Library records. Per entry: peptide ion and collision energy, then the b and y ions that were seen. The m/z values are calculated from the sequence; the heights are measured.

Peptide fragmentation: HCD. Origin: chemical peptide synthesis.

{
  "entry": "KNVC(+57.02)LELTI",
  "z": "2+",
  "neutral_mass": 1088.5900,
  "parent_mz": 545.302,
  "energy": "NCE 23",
  "peak_list": [[132.102, 3899, "y1"], [233.150, 7002, "y2"], [342.214, 700, "b3"], [346.234, 700, "y3"], [372.689, 900, "b6^2"], [429.231, 1100, "b7^2"], [475.276, 400, "y4"], [479.755, 4299, "b8^2"], [502.244, 500, "b4"], [615.328, 1400, "b5"], [744.371, 4399, "b6"], [857.455, 10000, "b7"], [958.503, 6499, "b8"]]
}

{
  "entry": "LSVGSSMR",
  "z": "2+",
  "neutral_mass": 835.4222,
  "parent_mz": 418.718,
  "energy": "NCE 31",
  "peak_list": [[175.119, 2500, "y1"], [201.123, 2700, "b2"], [306.159, 300, "y2"], [393.191, 500, "y3"], [480.223, 1500, "y4"], [537.245, 10000, "y5"], [636.313, 7500, "y6"], [723.345, 8398, "y7"]]
}

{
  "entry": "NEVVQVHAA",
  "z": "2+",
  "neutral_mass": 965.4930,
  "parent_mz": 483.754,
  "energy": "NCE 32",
  "peak_list": [[161.092, 6699, "y2"], [244.093, 9902, "b2"], [298.151, 8198, "y3"], [312.677, 700, "y6^2"], [343.161, 3701, "b3"], [397.219, 3301, "y4"], [403.711, 1300, "b7^2"], [439.230, 500, "b8^2"], [525.278, 3799, "y5"], [624.346, 8198, "y6"], [723.415, 4900, "y7"], [806.416, 10000, "b7"], [877.453, 2600, "b8"]]
}

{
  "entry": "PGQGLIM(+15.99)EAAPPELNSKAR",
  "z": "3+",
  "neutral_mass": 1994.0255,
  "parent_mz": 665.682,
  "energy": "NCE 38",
  "peak_list": [[155.081, 400, "b2"], [175.119, 1000, "y1"], [246.156, 400, "y2"], [283.140, 1600, "b3"], [340.162, 1300, "b4"], [344.709, 300, "y6^2"], [374.251, 300, "y3"], [409.230, 400, "y7^2"], [453.246, 3799, "b5"], [457.756, 4700, "y8^2"], [461.283, 800, "y4"], [506.283, 8701, "y9^2"], [566.330, 3101, "b6"], [575.326, 2000, "y5"], [688.410, 3101, "y6"], [713.365, 1100, "b7"], [817.453, 2200, "y7"], [828.443, 200, "y15^2"], [842.408, 2400, "b8"], [913.445, 1100, "b9"], [914.505, 10000, "y8"], [984.482, 1000, "b10"], [1011.558, 9199, "y9"], [1082.595, 1500, "y10"], [1153.632, 500, "y11"], [1282.675, 300, "y12"]]
}

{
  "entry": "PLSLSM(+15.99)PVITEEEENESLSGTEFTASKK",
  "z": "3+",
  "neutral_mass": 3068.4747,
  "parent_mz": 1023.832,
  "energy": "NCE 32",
  "peak_list": [[211.144, 2778, "b2"], [298.176, 3333, "b3"], [362.240, 1945, "y3"], [411.260, 1111, "b4"], [433.277, 1945, "y4"], [498.292, 833, "b5"], [528.272, 555, "y10^2"], [534.325, 833, "y5"], [628.330, 1111, "y12^2"], [645.328, 3611, "b6"], [681.393, 2222, "y6"], [749.873, 555, "y14^2"], [810.436, 1111, "y7"], [841.449, 3057, "b8"], [911.483, 833, "y8"], [954.533, 3889, "b9"], [968.505, 5557, "y9"], [1055.537, 10000, "y10"], [1058.482, 1111, "y19^2"], [1115.024, 1111, "y20^2"], [1168.621, 3611, "y11"], [1213.084, 5557, "y22^2"], [1255.653, 5000, "y12"], [1384.695, 833, "y13"], [1498.738, 1945, "y14"]]
}

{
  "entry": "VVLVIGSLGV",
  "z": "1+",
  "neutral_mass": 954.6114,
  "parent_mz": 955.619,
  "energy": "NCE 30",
  "peak_list": [[175.108, 200, "y2"], [199.144, 1600, "b2"], [288.192, 400, "y3"], [312.228, 10000, "b3"], [411.297, 6401, "b4"], [524.381, 1300, "b5"], [545.329, 1200, "y6"], [581.402, 800, "b6"], [668.434, 1200, "b7"]]
}

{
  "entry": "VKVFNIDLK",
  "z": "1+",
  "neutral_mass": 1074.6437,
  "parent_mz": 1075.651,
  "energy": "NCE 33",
  "peak_list": [[147.113, 900, "y1"], [228.171, 4199, "b2"], [260.197, 3301, "y2"], [327.239, 3201, "b3"], [375.224, 3301, "y3"], [474.307, 1300, "b4"], [488.308, 3101, "y4"], [588.350, 3201, "b5"], [602.351, 9502, "y5"], [701.434, 7202, "b6"], [749.419, 10000, "y6"], [816.461, 9702, "b7"], [848.488, 5601, "y7"], [929.545, 4800, "b8"], [976.583, 1600, "y8"]]
}

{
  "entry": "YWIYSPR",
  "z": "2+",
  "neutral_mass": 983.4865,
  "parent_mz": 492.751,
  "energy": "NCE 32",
  "peak_list": [[175.119, 300, "y1"], [272.172, 1000, "y2"], [350.150, 2600, "b2"], [359.204, 800, "y3"], [522.267, 4800, "y4"], [635.351, 10000, "y5"], [821.430, 1400, "y6"]]
}

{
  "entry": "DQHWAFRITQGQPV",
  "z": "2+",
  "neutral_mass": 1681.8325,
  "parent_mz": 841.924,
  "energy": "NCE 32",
  "peak_list": [[118.086, 200, "y1"], [215.139, 10000, "y2"], [244.093, 300, "b2"], [381.152, 4299, "b3"], [471.222, 200, "b7^2"], [528.278, 200, "y5"], [567.231, 900, "b4"], [578.288, 300, "b9^2"], [638.268, 600, "b5"], [642.318, 700, "b10^2"], [670.828, 1300, "b11^2"], [720.381, 400, "y12^2"], [734.858, 2300, "b12^2"], [783.384, 200, "b13^2"], [785.337, 200, "b6"], [898.510, 500, "y8"], [941.438, 500, "b7"], [1045.579, 1000, "y9"], [1054.522, 400, "b8"], [1116.616, 2500, "y10"], [1155.569, 300, "b9"], [1283.628, 400, "b10"], [1302.695, 2400, "y11"], [1340.649, 800, "b11"], [1439.754, 200, "y12"], [1468.708, 2500, "b12"]]
}

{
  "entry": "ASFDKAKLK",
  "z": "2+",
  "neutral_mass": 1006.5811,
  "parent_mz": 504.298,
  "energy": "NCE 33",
  "peak_list": [[147.113, 6699, "y1"], [159.076, 3501, "b2"], [260.197, 3701, "y2"], [294.216, 500, "y5^2"], [306.145, 200, "b3"], [351.729, 1100, "y6^2"], [388.292, 1801, "y3"], [421.172, 1600, "b4"], [425.263, 7598, "y7^2"], [431.245, 600, "b8^2"], [459.329, 4199, "y4"], [468.779, 10000, "y8^2"], [549.267, 1500, "b5"], [587.424, 5498, "y5"], [620.304, 3000, "b6"], [702.451, 8101, "y6"], [748.399, 1899, "b7"], [849.519, 5498, "y7"], [861.483, 2800, "b8"], [936.551, 1300, "y8"]]
}

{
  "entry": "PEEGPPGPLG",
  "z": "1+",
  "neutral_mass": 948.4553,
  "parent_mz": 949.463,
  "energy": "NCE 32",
  "peak_list": [[227.103, 600, "b2"], [286.176, 1000, "y3"], [343.198, 300, "y4"], [356.145, 300, "b3"], [413.167, 800, "b4"], [440.250, 2300, "y5"], [510.219, 1300, "b5"], [537.303, 10000, "y6"], [594.325, 2200, "y7"], [607.272, 300, "b6"], [664.294, 1400, "b7"], [723.367, 400, "y8"], [761.346, 300, "b8"], [874.430, 700, "b9"]]
}